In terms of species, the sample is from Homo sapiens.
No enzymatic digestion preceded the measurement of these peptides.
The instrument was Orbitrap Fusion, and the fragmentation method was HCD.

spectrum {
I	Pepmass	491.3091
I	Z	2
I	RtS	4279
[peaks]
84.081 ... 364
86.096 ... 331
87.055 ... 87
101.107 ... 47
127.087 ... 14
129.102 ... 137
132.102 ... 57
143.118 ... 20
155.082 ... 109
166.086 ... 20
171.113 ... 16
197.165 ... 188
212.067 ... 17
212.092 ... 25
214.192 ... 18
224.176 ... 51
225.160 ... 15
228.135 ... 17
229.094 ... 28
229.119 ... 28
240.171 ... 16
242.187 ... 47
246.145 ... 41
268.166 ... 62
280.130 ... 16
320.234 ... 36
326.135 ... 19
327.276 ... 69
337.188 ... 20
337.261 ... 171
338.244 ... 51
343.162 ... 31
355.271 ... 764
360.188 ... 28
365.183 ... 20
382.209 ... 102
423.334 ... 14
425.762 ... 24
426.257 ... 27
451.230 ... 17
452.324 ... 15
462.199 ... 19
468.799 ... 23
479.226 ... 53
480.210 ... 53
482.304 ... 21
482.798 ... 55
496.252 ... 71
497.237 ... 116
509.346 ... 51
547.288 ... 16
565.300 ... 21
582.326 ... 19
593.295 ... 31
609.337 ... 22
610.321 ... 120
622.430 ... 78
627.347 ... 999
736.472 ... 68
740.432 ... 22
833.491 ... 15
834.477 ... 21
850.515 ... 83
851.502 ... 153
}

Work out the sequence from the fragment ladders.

The precursor ion (m/z 491.3091, charge 2+) has a neutral mass of 980.604 Da.

y series, read from the C-terminus, beginning at water plus a proton (19.018):
y1 132.102: +113.084 = L/I
y2 246.145: +114.043 = N
y3 360.188: +114.043 = N
y(n) 627.347: +267.159 = a gap that this step does not resolve
y(n) 740.432: +113.085 = L/I
Subtract the last y ion from the whole peptide (MH+): 241.18 = a gap, perhaps K + L/I

The b ions, taken from the N-terminus, build up from a proton (1.007):
b2 242.187: +241.180 = a gap, perhaps K + L/I
b3 355.271: +113.084 = L/I
b4 452.324: +97.053 = P
b5 509.346: +57.022 = G
b6 622.430: +113.084 = L/I
b7 736.472: +114.042 = N
b8 850.515: +114.043 = N
Last b -> MH+ - H2O (whole peptide): 113.09 = L/I

That gives {241.180}LPGLNNL; these steps do not settle the rest. Leu and Ile weigh the same, so both are written L.

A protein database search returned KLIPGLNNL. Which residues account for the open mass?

KL weighs 241.179, for the gap of 241.180.
Calculated mass 980.602 Da; observed 980.604 Da.

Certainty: firm
Marked peaks: 627.347 -> y6 | 355.271 -> b3 | 84.081 -> immonium K-NH3 | 86.096 -> immonium L/I | 337.261 -> b3-H2O | 610.321 -> y6-NH3 | 155.082 -> internal-PG | 382.209 -> internal-PGLN | 87.055 -> immonium N | 850.515 -> b8 | 622.430 -> b6 | 496.252 -> internal-PGLNN | 327.276 -> a3 | 736.472 -> b7 | 268.166 -> internal-IPG | 132.102 -> y1 | 482.798 -> prec-NH3 2+ | 338.244 -> b3-NH3 | 224.176 -> b2-H2O | 509.346 -> b5 | 242.187 -> b2 | 101.107 -> a1 | 246.145 -> y2 | 343.162 -> y3-NH3 | 229.094 -> internal-NN | 360.188 -> y3 | 229.119 -> y2-NH3 | 425.762 -> b8 2+ | 740.432 -> y7 | 482.304 -> prec-H2O 2+ | 143.118 -> internal-GL-CO | 214.192 -> a2 | 228.135 -> y2-H2O | 171.113 -> internal-GL | 225.160 -> b2-NH3 | 452.324 -> b4 | 833.491 -> b8-NH3 | 127.087 -> internal-PG-CO